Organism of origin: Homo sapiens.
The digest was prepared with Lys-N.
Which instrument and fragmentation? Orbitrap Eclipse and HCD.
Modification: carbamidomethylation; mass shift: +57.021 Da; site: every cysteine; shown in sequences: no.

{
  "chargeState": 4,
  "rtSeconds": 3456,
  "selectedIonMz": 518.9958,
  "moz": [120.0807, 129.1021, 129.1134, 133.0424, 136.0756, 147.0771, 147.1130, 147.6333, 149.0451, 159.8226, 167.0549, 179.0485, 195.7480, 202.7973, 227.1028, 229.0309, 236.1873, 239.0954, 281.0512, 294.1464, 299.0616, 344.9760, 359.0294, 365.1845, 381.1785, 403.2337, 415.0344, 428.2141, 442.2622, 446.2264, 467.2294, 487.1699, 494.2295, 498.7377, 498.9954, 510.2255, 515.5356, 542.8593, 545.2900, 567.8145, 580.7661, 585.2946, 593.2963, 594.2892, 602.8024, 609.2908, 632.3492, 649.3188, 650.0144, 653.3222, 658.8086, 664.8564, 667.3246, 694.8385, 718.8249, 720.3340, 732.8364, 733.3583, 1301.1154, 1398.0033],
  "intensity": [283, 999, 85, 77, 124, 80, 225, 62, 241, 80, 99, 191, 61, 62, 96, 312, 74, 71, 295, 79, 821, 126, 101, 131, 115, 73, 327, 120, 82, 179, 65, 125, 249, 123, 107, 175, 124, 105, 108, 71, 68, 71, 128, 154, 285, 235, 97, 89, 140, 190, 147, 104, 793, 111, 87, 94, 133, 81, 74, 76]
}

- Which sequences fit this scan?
  KLAEQAERYDEMVESM[Oxidation]K
P(correct): 95%
Other candidates: KLAEQAERYDEM[Oxidation]VESMK, 5%
Positional isomers that this scan does not fully resolve.

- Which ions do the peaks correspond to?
  129.1021 → y1-18
129.1134 → imm. R
136.0756 → imm. Y
147.1130 → y1
294.1464 → y2
381.1785 → y3
442.2622 → b4
446.2264 → y4-64
510.2255 → y4
545.2900 → b9(2+)
594.2892 → b10-17(2+)
602.8024 → b10(2+)
609.2908 → y5
658.8086 → b11-17(2+)
667.3246 → b11(2+)
732.8364 → b12(2+)

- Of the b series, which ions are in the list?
  b4, b9, b10, b11 and b12.

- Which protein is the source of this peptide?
  14-3-3 protein epsilon (YWHAE, P62258), residues 12 to 28.

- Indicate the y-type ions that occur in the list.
  y1, y2, y3, y4 and y5.